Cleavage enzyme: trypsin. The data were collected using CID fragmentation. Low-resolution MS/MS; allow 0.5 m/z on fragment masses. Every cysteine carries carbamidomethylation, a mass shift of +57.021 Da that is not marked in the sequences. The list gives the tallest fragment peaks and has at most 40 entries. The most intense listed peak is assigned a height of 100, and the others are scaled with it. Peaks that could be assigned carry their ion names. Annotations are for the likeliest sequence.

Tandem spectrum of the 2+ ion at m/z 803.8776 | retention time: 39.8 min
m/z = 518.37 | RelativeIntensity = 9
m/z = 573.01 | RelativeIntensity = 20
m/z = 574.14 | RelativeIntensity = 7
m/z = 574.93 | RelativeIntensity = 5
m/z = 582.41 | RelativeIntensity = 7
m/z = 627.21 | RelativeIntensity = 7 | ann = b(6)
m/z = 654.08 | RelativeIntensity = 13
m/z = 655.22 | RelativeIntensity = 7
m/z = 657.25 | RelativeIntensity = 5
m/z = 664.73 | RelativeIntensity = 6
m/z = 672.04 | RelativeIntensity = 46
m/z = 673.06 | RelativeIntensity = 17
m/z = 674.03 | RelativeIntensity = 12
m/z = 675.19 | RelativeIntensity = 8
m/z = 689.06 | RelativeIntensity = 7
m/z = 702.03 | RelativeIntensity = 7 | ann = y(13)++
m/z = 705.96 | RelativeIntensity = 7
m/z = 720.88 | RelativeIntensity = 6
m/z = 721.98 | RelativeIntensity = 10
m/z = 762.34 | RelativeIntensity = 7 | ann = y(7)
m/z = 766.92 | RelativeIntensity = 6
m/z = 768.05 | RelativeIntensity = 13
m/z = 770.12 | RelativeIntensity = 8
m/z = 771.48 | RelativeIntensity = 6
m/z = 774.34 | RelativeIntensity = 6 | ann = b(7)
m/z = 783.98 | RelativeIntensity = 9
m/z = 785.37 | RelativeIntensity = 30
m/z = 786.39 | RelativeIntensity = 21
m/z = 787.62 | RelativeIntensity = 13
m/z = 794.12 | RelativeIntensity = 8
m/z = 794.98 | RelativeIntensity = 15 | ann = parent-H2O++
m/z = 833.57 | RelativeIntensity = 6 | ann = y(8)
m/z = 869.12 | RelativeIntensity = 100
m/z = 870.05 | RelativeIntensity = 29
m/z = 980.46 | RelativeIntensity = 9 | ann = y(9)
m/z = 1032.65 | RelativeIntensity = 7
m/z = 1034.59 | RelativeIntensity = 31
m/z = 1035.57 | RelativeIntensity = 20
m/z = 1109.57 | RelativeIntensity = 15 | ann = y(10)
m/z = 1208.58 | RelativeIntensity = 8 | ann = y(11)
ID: GFGHVEFATAEDAQK 0.99
Elemental formula: C71H103N19O24; Precursor mass error: -1.1 ppm; Intensity explained: 14%; Bond coverage: 6 of 14; Stretches of unproven order: G1-F2, G3-H4, T9-K15